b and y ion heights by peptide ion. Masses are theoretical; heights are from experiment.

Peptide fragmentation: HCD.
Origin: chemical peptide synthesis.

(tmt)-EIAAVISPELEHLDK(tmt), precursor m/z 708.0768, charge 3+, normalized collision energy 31
mz 359.213 abund 17 = b1
mz 371.226 abund 100 = y4++
mz 376.276 abund 55 = y1
mz 435.748 abund 18 = y5++
mz 472.297 abund 6 = b2
mz 491.303 abund 90 = y2
mz 492.290 abund 40 = y6++
mz 543.334 abund 14 = b3
mz 604.387 abund 90 = y3
mz 605.337 abund 79 = y8++
mz 614.371 abund 38 = b4
mz 648.854 abund 45 = y9++
mz 705.396 abund 15 = y10++
mz 713.440 abund 97 = b5
mz 741.446 abund 67 = y4
mz 759.922 abund 63 = b12++
mz 790.448 abund 5 = y12++
mz 816.464 abund 30 = b13++
mz 825.967 abund 7 = y13++
mz 826.524 abund 75 = b6
mz 870.488 abund 34 = y5
mz 873.977 abund 22 = b14++
mz 882.509 abund 6 = y14++
mz 913.556 abund 82 = b7
mz 983.572 abund 35 = y6
mz 1112.615 abund 12 = y7
mz 1139.651 abund 30 = b9
mz 1209.668 abund 30 = y8
mz 1252.735 abund 14 = b10
mz 1296.700 abund 16 = y9
mz 1381.778 abund 39 = b11

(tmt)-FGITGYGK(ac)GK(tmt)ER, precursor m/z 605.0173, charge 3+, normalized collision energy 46
mz 175.119 abund 69 = y1
mz 304.162 abund 8 = y2
mz 331.213 abund 2 = y3++
mz 359.724 abund 5 = y4++
mz 377.239 abund 43 = b1
mz 434.260 abund 100 = b2
mz 444.777 abund 3 = y5++
mz 473.288 abund 6 = y6++
mz 547.344 abund 43 = b3
mz 554.819 abund 3 = y7++
mz 583.330 abund 8 = y8++
mz 633.854 abund 10 = y9++
mz 648.392 abund 24 = b4
mz 690.396 abund 3 = y10++
mz 705.413 abund 33 = b5
mz 718.441 abund 10 = y4
mz 718.907 abund 9 = y11++
mz 819.966 abund 4 = b11++
mz 868.477 abund 8 = b6
mz 888.546 abund 2 = y5
mz 925.498 abund 5 = b7
mz 945.568 abund 12 = y6
mz 1095.604 abund 4 = b8
mz 1108.631 abund 6 = y7
mz 1165.653 abund 15 = y8
mz 1266.700 abund 16 = y9
mz 1436.806 abund 4 = y11

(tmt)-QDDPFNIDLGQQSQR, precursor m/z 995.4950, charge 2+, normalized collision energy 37
mz 175.119 abund 11 = y1
mz 303.178 abund 3 = y2
mz 358.229 abund 16 = b1
mz 390.210 abund 3 = y3
mz 473.256 abund 32 = b2
mz 518.268 abund 3 = y4
mz 588.283 abund 100 = b3
mz 646.327 abund 2 = y5
mz 685.335 abund 3 = b4
mz 703.348 abund 8 = y6
mz 816.432 abund 51 = y7
mz 832.404 abund 5 = b5
mz 931.459 abund 8 = y8
mz 946.447 abund 10 = b6
mz 1044.543 abund 4 = y9
mz 1059.531 abund 4 = b7
mz 1158.586 abund 5 = y10
mz 1174.558 abund 14 = b8
mz 1287.642 abund 2 = b9
mz 1305.655 abund 2 = y11
mz 1344.663 abund 2 = b10
mz 1402.707 abund 52 = y12
mz 1472.722 abund 1 = b11
mz 1517.734 abund 5 = y13
mz 1632.761 abund 2 = y14

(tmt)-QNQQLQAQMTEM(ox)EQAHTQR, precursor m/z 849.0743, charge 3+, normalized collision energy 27
mz 175.119 abund 33 = y1
mz 303.178 abund 33 = y2
mz 404.225 abund 67 = y3
mz 508.733 abund 17 = y8++
mz 541.284 abund 67 = y4
mz 600.330 abund 17 = b3
mz 612.321 abund 50 = y5
mz 623.778 abund 33 = y10++
mz 689.298 abund 33 = y11++
mz 728.389 abund 83 = b4
mz 740.380 abund 33 = y6
mz 788.846 abund 33 = y13++
mz 841.473 abund 100 = b5
mz 869.422 abund 33 = y7
mz 969.531 abund 50 = b6
mz 1016.458 abund 33 = y8
mz 1040.569 abund 50 = b7
mz 1071.499 abund 17 = b16++
mz 1145.500 abund 33 = y9
mz 1168.627 abund 33 = b8
mz 1246.548 abund 50 = y10
mz 1299.668 abund 17 = b9
mz 1377.589 abund 17 = y11

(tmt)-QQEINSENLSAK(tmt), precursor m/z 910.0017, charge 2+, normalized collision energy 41
mz 358.229 abund 76 = b1
mz 376.276 abund 51 = y1
mz 447.313 abund 33 = y2
mz 486.287 abund 56 = b2
mz 534.345 abund 48 = y3
mz 615.330 abund 100 = b3
mz 647.429 abund 16 = y4
mz 728.414 abund 29 = b4
mz 761.472 abund 17 = y5
mz 842.457 abund 32 = b5
mz 890.514 abund 7 = y6
mz 929.489 abund 13 = b6
mz 977.547 abund 10 = y7
mz 1058.532 abund 15 = b7
mz 1091.589 abund 11 = y8
mz 1172.574 abund 18 = b8
mz 1204.673 abund 6 = y9
mz 1285.659 abund 4 = b9
mz 1333.716 abund 3 = y10
mz 1372.691 abund 3 = b10
mz 1461.775 abund 3 = y11

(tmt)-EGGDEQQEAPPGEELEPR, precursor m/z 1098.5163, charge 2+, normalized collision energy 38
mz 175.119 abund 16 = y1
mz 272.172 abund 100 = y2
mz 359.213 abund 22 = b1
mz 416.234 abund 8 = b2
mz 473.256 abund 5 = b3
mz 514.298 abund 14 = y4
mz 588.283 abund 58 = b4
mz 643.341 abund 15 = y5
mz 717.325 abund 16 = b5
mz 829.405 abund 7 = y7
mz 845.384 abund 19 = b6
mz 862.392 abund 8 = y15++
mz 926.458 abund 12 = y8
mz 973.442 abund 19 = b7
mz 1023.511 abund 56 = y9
mz 1094.548 abund 25 = y10
mz 1102.485 abund 41 = b8
mz 1173.522 abund 40 = b9

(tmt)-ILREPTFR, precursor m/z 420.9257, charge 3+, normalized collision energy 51
mz 175.119 abund 74 = y1
mz 306.723 abund 18 = b3++
mz 322.187 abund 16 = y2
mz 343.254 abund 100 = b1
mz 371.245 abund 8 = b4++
mz 423.235 abund 15 = y3
mz 456.338 abund 28 = b2
mz 520.288 abund 29 = y4
mz 649.330 abund 4 = y5

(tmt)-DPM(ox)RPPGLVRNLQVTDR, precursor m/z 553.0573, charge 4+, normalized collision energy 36
mz 175.119 abund 52 = y1
mz 345.197 abund 100 = b1
mz 373.197 abund 12 = b4++
mz 391.194 abund 7 = y3
mz 442.250 abund 4 = b2
mz 455.594 abund 1 = b10+++
mz 456.597 abund 3 = y12+++
mz 488.948 abund 12 = y13+++
mz 490.262 abund 12 = y4
mz 531.303 abund 3 = b12+++
mz 540.981 abund 4 = y14+++
mz 550.812 abund 3 = y9++
mz 555.302 abund 6 = b8++
mz 573.989 abund 3 = b13+++
mz 589.285 abund 1 = b3
mz 604.837 abund 3 = b9++
mz 607.012 abund 1 = b14+++
mz 607.354 abund 3 = y10++
mz 618.321 abund 10 = y5
mz 622.344 abund 41 = y16+++
mz 635.865 abund 6 = y11++
mz 679.037 abund 13 = b16+++
mz 684.391 abund 28 = y12++
mz 731.405 abund 10 = y6
mz 732.918 abund 65 = y13++
mz 845.448 abund 6 = y7